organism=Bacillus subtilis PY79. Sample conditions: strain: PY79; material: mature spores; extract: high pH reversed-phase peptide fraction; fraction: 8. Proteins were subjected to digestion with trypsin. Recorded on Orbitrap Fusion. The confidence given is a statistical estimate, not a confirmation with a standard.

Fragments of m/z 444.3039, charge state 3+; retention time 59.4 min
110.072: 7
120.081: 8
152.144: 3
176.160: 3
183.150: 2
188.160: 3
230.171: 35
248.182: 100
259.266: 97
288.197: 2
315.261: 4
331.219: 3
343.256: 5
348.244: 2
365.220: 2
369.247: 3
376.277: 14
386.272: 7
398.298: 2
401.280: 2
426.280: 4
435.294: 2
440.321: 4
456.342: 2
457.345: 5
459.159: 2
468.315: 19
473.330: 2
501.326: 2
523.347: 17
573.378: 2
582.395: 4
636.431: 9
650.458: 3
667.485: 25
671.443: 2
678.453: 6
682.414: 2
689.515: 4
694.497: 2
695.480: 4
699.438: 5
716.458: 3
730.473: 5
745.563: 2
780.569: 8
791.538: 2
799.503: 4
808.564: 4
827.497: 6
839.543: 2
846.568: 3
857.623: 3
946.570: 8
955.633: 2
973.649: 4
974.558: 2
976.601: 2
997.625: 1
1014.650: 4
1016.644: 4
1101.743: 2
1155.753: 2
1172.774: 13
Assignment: (tmt)-RVPIIFK(tmt), probability 0.99
Monoisotopic mass: 1329.8902 Da
Bonds covered: 6 of 6
Protein's organism: Bacillus subtilis
Stretches of unproven order: none
Assignments:
- 120.081: F immonium
- 230.171: intact tag
- 348.244: b4(2+)
- 376.277: y1
- 386.272: b1
- 457.345: a2
- 468.315: b2-NH3
- 523.347: y2
- 582.395: b3
- 636.431: y3
- 667.485: a4
- 678.453: b4-NH3
- 695.480: b4
- 780.569: a5
- 791.538: b5-NH3
- 808.564: b5
- 846.568: y5
- 955.633: b6